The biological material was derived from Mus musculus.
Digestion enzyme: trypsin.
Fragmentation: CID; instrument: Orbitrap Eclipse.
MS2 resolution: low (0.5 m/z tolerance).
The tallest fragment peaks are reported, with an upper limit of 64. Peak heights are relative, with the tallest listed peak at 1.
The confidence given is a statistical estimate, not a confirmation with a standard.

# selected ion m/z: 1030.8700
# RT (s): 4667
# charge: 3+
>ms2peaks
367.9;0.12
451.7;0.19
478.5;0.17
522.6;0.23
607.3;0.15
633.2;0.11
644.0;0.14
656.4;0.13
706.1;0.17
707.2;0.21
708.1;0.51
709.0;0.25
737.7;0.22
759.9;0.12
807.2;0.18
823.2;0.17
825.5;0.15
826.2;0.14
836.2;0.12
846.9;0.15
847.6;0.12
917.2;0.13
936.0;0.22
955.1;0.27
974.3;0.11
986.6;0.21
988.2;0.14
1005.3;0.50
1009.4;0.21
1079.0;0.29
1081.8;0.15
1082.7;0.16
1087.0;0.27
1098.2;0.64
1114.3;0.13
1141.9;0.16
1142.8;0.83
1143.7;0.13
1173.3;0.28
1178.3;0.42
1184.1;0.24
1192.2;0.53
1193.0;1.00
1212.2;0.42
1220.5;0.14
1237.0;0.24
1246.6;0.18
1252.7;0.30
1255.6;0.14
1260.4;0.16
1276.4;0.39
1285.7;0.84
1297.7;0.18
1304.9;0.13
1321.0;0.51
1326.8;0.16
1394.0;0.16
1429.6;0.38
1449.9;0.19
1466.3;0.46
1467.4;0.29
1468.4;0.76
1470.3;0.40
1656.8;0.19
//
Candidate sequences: {"(+304.21)-TSRPENAIIYSNNEDFQVGQ(+0.98)AK(+304.21)": "moderate, 70%", "(+304.21)-TSRPENAIIYSN(+0.98)NEDFQVGQAK(+304.21)": "very weak, 10%", "(+304.21)-TSRPENAIIYSNN(+0.98)EDFQVGQAK(+304.21)": "very weak, 10%"}
Too few site-determining ions to place the modification firmly.
Precursor neutral mass: 3089.588 Da
Ion assignments for the leading candidate:
m/z 633.2: y3-H2O+
m/z 644.0: b9++
m/z 708.1: y4+
m/z 709.0: y4+ isotope
m/z 759.9: b11-H2O++
m/z 807.2: y5+
m/z 825.5: b12++
m/z 917.2: y6-H2O+
m/z 1005.3: b15++
m/z 1142.8: b17++
m/z 1173.3: b8+
m/z 1192.2: b18++
m/z 1220.5: b19++
m/z 1321.0: b21++